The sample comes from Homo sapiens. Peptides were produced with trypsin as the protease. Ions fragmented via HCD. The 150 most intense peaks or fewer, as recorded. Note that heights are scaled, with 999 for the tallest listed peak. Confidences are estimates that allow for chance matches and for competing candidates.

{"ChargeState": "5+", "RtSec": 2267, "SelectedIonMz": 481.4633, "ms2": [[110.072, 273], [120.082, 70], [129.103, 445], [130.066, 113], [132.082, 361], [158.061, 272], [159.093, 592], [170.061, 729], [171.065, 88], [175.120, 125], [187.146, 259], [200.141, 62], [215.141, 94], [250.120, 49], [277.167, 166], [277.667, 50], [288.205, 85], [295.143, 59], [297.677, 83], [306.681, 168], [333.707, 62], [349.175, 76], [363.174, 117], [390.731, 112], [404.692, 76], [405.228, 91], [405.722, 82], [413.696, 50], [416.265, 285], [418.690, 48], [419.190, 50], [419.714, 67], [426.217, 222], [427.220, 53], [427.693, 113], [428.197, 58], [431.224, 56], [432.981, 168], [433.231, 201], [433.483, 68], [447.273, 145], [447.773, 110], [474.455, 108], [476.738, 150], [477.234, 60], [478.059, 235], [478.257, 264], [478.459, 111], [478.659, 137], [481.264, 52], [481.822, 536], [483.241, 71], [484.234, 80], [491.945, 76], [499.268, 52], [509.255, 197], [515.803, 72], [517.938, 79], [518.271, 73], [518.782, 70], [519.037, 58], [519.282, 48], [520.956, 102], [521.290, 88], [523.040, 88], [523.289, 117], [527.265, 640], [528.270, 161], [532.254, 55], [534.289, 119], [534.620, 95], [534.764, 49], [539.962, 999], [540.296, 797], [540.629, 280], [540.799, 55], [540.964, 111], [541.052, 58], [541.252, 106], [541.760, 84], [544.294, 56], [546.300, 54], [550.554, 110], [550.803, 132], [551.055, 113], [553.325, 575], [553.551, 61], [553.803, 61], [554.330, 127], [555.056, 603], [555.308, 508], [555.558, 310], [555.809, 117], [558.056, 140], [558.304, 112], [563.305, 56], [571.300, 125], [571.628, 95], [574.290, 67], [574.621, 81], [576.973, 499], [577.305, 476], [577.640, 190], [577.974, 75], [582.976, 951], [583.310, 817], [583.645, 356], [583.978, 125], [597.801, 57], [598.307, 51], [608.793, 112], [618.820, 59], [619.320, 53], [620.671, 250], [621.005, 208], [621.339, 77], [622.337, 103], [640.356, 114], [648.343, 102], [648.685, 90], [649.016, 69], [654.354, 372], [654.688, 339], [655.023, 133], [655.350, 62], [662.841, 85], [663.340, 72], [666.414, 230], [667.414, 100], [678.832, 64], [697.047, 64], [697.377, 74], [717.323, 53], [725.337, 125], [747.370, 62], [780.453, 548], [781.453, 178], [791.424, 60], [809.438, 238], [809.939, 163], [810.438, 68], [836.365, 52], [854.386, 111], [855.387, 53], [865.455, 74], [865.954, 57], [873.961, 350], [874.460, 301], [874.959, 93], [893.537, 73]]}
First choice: WGAKTIEGSGRTEHINIHQLR
Estimated probability: 0.99
Other possibilities: nothing close
Mods: none | Molecular formula: C104H167N35O31 | Calculated monoisotopic mass: 2402.2567 Da | Mass error: +9.7 ppm | Matched intensity: 55% | Protein's organism: Homo sapiens | Residues the ladder does not order: W1-A3, G10-E13
Labelled peaks: imm(H) (110.072) | imm(W) (159.093) | y1 (175.120) | internal TI-CO (187.146) | internal AK (200.141) | internal TI (215.141) | y4 2+ (277.167) | y4 2+ 13C (277.667) | y2 (288.205) | y5 2+ (333.707) | y6 2+ (390.731) | y3 (416.265) | b4-NH3 (426.217) | b4-NH3 13C (427.220) | y7 2+ (447.273) | y7 2+ 13C (447.773) | precursor-NH3 5+ (478.059) | precursor-NH3 5+ 13C (478.257) | precursor-NH3 5+ 13C2 (478.459) | precursor-NH3 5+ 13C3 (478.659) | y12 3+ (491.945) | y8 2+ (515.803) | y13 3+ (520.956) | y13 3+ 13C (521.290) | b5-NH3 (527.265) | b5-NH3 13C (528.270) | y14 3+ (539.962) | y14 3+ 13C (540.296) | y14 3+ 13C2 (540.629) | y14 3+ 13C3 (540.964) | b5 (544.294) | y4 (553.325) | y4 13C (554.330) | y15 3+ (582.976) | y15 3+ 13C (583.310) | y15 3+ 13C2 (583.645) | y15 3+ 13C3 (583.978) | y16 3+ (620.671) | y16 3+ 13C (621.005) | y16 3+ 13C2 (621.339) | y10-NH3 2+ (622.337) | b6-NH3 (640.356) | y17 3+ (654.354) | y17 3+ 13C (654.688) | y17 3+ 13C2 (655.023) | y5 (666.414) | y5 13C (667.414) | b13-NH3 2+ (678.832) | y18 3+ (697.047) | y18 3+ 13C (697.377) | b14-NH3 2+ (747.370) | y6 (780.453) | y6 13C (781.453) | y14 2+ (809.438) | y14 2+ 13C (809.939) | y14 2+ 13C2 (810.438) | y15-NH3 2+ (865.455) | y15-NH3 2+ 13C (865.954) | y15 2+ (873.961) | y15 2+ 13C (874.460) | y15 2+ 13C2 (874.959) | y7 (893.537)